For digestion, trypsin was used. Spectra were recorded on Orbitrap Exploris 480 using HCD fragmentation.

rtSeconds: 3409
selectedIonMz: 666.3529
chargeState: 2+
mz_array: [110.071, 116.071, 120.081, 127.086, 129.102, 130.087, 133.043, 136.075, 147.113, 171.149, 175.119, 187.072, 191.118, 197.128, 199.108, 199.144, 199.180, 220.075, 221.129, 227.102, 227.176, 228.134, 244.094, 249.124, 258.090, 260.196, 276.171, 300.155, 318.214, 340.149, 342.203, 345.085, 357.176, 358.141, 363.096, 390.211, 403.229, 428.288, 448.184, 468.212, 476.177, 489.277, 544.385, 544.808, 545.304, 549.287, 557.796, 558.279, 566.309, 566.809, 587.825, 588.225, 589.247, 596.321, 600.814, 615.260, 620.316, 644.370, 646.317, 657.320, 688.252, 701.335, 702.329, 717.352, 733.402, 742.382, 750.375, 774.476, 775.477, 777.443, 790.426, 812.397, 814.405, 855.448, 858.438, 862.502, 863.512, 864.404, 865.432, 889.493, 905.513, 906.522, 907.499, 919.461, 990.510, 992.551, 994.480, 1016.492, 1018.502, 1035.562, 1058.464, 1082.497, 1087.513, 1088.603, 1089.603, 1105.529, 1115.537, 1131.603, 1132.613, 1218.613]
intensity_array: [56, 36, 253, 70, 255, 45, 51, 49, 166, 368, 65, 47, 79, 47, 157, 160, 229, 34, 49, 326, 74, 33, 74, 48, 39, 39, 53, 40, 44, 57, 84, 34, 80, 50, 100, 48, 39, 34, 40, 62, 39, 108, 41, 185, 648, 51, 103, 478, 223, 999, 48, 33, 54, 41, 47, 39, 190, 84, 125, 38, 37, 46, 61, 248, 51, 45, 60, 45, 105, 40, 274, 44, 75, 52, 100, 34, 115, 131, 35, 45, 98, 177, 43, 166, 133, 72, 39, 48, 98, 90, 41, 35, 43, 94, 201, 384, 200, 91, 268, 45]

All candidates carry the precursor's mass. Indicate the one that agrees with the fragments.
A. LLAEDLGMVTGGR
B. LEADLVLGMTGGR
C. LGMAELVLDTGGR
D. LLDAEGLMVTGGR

LLDAEGLMVTGGR, choice D.

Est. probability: 99%
Matched peaks: y1 (175.119); y4 (390.211); y5 (489.277); y6 (620.316); y7 (733.402); y8 (790.426); y9 (919.461); y10 (990.510); y11 (1105.529); y12 (1218.613); b2 (227.176); b3 (342.203); y11-H2O (1087.513); y12-H2O²⁺ (600.814); a2 (199.180)